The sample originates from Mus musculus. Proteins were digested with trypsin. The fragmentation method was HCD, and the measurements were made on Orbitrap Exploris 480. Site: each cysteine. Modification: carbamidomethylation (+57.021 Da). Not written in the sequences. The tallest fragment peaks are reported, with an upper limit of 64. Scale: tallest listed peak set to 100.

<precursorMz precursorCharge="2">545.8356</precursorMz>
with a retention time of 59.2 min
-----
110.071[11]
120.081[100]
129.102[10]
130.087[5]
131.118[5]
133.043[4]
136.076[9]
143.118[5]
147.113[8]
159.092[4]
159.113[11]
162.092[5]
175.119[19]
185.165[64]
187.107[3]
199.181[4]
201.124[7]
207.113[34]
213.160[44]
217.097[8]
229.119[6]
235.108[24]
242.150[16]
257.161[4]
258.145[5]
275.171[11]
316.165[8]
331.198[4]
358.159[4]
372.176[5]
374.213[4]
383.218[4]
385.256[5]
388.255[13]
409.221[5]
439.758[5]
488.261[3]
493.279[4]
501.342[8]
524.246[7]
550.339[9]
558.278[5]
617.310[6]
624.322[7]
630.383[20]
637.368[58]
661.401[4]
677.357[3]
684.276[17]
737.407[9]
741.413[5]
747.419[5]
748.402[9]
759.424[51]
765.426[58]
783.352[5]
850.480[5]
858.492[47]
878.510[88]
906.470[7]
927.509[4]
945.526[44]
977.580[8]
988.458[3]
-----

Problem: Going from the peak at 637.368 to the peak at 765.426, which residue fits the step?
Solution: Peak-to-peak difference 128.058; matches glutamine (Q), residue mass 128.059.

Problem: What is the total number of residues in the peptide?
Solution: Peptide length = 9 residues.

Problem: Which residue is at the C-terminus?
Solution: Arginine, written R.

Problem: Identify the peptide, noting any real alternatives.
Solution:
1. LVIQSYLVR (0.99)

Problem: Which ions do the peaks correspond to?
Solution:
- y7, 878.510
- a2, 185.165
- y6, 765.426
- y5, 637.368
- b2, 213.160
- y1, 175.119
- y6-NH3, 748.402
- imm Y, 136.076
- y4, 550.339
- y8, 977.580
- y7^2+, 439.758
- y6-H2O, 747.419
- y6-H2O^2+, 374.213
- y2-NH3, 257.161
- y6^2+, 383.218
Looks chimeric with: FSVEEIIQK, charge 2, m/z 546.80; its peaks: y1 147.113, b2 235.108, y2 275.171, y3 388.255, y4 501.342, y5 630.383, y6 759.424, y7 858.492, y8 945.526